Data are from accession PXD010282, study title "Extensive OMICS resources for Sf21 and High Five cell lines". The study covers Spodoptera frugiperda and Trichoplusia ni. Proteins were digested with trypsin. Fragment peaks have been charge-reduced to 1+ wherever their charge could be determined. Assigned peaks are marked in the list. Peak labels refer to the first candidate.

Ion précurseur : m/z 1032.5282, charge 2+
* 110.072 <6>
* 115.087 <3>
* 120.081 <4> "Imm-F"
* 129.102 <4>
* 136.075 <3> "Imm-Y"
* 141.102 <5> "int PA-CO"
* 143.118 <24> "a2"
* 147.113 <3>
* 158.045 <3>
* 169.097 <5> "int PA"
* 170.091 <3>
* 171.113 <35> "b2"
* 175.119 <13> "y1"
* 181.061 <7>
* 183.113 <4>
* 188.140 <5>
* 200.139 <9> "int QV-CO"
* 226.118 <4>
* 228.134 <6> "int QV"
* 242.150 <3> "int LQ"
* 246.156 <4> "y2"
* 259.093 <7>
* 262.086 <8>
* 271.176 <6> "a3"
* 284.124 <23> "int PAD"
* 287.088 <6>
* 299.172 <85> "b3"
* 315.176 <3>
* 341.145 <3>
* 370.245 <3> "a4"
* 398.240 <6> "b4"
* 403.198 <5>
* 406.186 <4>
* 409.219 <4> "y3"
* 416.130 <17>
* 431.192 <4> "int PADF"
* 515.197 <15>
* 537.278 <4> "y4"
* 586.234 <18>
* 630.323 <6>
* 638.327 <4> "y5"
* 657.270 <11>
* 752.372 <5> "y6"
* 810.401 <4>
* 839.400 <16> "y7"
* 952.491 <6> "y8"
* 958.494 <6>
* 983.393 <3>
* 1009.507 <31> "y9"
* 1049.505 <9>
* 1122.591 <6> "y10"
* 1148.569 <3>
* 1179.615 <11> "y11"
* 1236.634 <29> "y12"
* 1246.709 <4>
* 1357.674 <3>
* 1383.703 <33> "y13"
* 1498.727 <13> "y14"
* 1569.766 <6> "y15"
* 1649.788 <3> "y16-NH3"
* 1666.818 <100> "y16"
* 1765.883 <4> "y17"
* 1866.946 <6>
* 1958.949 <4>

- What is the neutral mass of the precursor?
  It comes to 2063.042 Da, via (m/z − 1.00728) × 2.

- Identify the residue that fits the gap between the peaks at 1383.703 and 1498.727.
  The gap is 115.024, which matches aspartate (D), residue mass 115.027.

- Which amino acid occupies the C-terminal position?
  Residue: arginine (R).

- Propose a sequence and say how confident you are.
  GLQVPADFGGLGLSNTQYAR, very high

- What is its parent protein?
  Very long-chain specific acyl-CoA dehydrogenase, mitochondrial (LOC118278275, A0A9R0DHH9, Spodoptera frugiperda), residues 119 to 138; number of other genes with the same peptide: 1.

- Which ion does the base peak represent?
  m/z 1666.818 is labelled y16, which refers to the last 16 residues (PADFGGLGLSNTQYAR), charge 1+.

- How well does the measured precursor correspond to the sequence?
  Theory gives m/z 1032.5291; the error is then -0.9 ppm.

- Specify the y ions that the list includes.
  y1, y2, y3, y4, y5, y6, y7, y8, y9, y10, y11, y12, y13, y14, y15, y16 and y17.